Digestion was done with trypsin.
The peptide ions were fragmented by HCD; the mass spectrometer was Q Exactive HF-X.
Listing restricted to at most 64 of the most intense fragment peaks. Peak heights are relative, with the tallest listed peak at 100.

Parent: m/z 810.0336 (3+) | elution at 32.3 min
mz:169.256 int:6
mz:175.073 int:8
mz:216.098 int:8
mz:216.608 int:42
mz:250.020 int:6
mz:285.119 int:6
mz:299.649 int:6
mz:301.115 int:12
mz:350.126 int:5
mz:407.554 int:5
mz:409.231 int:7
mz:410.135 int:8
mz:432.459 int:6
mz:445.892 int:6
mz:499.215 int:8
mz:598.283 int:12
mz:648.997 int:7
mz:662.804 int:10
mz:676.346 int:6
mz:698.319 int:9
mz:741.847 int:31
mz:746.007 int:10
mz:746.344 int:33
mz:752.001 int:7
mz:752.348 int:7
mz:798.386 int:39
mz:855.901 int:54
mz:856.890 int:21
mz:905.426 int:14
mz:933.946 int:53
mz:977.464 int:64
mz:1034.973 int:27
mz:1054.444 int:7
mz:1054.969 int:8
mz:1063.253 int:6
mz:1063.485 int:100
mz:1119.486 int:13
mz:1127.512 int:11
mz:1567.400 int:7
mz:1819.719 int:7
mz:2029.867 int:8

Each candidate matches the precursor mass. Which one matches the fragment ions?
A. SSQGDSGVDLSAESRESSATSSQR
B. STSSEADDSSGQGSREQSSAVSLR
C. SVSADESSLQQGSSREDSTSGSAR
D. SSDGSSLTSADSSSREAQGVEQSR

Selected: A, SSQGDSGVDLSAESRESSATSSQR. Match counts for b and y ions: 13 for A, 0 for B, 0 for C and 2 for D.

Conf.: 99%
Fragment assignments: 1063.485 is y21++, 977.464 is y19++, 855.901 is y16++, 933.946 is y18++, 798.386 is y15++, 741.847 is y14++, 1034.973 is y20++, 905.426 is y17++, 301.115 is QGD internal, 598.283 is y11++, 1127.512 is y22++, 662.804 is y12++, 698.319 is y13++, 175.073 is b2, 216.098 is SQ internal, 1054.969 is y21-NH3++, 1054.444 is b22-H2O++, 285.119 is b3-H2O